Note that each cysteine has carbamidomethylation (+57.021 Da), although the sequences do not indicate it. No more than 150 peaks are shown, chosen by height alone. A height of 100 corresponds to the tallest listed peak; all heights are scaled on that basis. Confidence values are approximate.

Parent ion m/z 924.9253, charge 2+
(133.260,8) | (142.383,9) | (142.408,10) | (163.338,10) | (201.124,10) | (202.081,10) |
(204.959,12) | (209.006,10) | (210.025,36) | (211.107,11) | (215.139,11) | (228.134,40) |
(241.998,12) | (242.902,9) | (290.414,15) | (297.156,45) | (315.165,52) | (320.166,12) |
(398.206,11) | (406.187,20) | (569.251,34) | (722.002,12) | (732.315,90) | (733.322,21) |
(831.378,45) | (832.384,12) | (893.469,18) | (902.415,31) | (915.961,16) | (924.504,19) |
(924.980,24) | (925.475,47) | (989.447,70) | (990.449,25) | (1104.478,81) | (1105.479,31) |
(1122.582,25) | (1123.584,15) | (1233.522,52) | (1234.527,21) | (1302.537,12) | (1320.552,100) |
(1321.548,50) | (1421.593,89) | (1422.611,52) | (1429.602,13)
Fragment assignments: 406.19 -> y3, 569.25 -> y4, 732.32 -> y5, 831.38 -> y6, 902.42 -> y7, 989.45 -> y8, 1104.48 -> y9, 1233.52 -> y10, 1320.55 -> y11, 1421.59 -> y12, 201.12 -> b2, 315.17 -> b3, 1302.54 -> y11-H2O, 297.16 -> b3-H2O, 202.08 -> SN internal, 215.14 -> LT internal, 228.13 -> NL internal, 733.32 -> y5 isotope, 832.38 -> y6 isotope, 990.45 -> y8 isotope, 1105.48 -> y9 isotope, 1234.53 -> y10 isotope, 1321.55 -> y11 isotope
Top hit: LSNLTSEDSAVYYCAR [99%]
Modified residues: only the fixed ones
Calculated mass: 1847.8360 Da
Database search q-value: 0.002
Peptide ends: one end was not made by the enzyme

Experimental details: The enzyme used for digestion was trypsin. Mass spectrometer: Orbitrap Fusion. Fragmentation method: HCD.